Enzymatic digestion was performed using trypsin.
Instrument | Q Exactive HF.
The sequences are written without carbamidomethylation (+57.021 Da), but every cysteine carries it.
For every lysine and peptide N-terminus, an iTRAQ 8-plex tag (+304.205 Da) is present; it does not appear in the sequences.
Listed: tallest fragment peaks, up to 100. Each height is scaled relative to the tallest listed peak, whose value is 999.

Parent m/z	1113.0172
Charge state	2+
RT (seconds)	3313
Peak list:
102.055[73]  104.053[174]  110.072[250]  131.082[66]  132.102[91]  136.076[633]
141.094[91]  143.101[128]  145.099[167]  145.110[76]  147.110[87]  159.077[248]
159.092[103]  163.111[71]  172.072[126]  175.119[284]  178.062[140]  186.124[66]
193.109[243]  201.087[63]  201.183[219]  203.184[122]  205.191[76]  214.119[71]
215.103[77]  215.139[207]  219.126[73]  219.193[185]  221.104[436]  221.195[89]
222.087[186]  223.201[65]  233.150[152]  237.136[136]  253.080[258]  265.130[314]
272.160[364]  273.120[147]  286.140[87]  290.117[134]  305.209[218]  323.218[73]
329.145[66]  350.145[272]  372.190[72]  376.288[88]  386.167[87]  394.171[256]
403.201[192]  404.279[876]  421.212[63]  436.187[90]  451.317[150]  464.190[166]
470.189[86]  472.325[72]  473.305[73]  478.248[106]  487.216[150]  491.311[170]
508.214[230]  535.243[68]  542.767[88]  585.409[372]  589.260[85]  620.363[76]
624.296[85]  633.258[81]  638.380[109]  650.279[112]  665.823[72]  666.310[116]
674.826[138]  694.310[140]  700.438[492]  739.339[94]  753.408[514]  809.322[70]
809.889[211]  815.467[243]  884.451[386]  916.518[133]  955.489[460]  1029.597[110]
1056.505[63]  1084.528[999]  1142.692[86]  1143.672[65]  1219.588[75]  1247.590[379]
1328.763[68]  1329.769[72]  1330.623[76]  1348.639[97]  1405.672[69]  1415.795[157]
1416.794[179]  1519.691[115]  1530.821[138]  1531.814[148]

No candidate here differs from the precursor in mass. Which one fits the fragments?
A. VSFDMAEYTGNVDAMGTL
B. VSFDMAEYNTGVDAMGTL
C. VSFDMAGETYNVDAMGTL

A, peptide VSFDMAEYTGNVDAMGTL. b and y ions matched: 14 for A, 12 for B and 11 for C.

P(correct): 99%
Peak identities: 1084.528 (b7) | 404.279 (b1) | 136.076 (Imm-Y) | 753.408 (b4) | 955.489 (b6) | 884.451 (b5) | 1247.590 (b8) | 272.160 (y3-18) | 215.139 (y2-18) | 403.201 (y4-18) | 104.053 (Imm-M) | 491.311 (b2) | 233.150 (y2) | 273.120 (internal-TGN) | 290.117 (internal-MGT) | 1519.691 (b11) | 638.380 (b3) | 1348.639 (b9) | 132.102 (y1) | 376.288 (a1) | 386.167 (internal-GNVD) | 286.140 (internal-VDA) | 589.260 (y6-18) | 620.363 (b3-18) | 1330.623 (b9-18) | 1219.588 (a8) | 473.305 (b2-18) | 102.055 (Imm-E) | 372.190 (internal-TGNV) | 1405.672 (b10) | 329.145 (internal-NVD) | 421.212 (y4)